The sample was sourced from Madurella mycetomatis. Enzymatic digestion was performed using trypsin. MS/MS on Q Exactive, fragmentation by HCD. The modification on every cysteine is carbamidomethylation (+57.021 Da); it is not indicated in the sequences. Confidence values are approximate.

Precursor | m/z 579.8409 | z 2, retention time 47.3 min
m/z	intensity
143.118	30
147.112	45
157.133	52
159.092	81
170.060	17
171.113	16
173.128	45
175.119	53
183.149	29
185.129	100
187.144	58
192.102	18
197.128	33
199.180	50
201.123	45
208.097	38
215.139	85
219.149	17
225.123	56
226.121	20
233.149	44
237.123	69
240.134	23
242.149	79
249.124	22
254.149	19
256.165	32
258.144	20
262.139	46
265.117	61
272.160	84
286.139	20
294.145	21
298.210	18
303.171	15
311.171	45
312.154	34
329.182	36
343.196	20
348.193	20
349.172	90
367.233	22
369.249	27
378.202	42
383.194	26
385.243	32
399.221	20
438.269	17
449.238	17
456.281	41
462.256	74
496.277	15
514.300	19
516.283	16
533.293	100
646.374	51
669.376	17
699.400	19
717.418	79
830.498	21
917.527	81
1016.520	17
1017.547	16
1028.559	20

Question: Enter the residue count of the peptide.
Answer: 11 residues.

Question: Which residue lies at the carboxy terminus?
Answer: It is lysine (K).

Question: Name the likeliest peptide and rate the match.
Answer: LQSLALALSDK
Match confidence: secure

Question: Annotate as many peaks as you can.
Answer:
147.112  y1 +K
262.139  y2 +D
349.172  y3 +S
462.256  y4 +L
533.293  y5 +A
646.374  y6 +L
717.418  y7 +A
830.498  y8 +L
917.527  y9 +S
242.149  b2 +LQ
329.182  b3 +S
258.144  y5-H2O^2+
699.400  y7-H2O
1028.559  y10-NH3
225.123  b2-NH3
311.171  b3-H2O
312.154  b3-NH3
496.277  b5-NH3
254.149  SLA-H2O internal
256.165  ALA internal
272.160  SLA internal
298.210  LAL internal
369.249  LALA internal
385.243  SLAL internal

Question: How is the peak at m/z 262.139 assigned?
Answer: Peak at m/z 262.139, assigned y2: the last 2 residues (DK), charge 1+.

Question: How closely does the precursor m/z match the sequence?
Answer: Referenced to the computed m/z of 579.8401, the error is +1.4 ppm.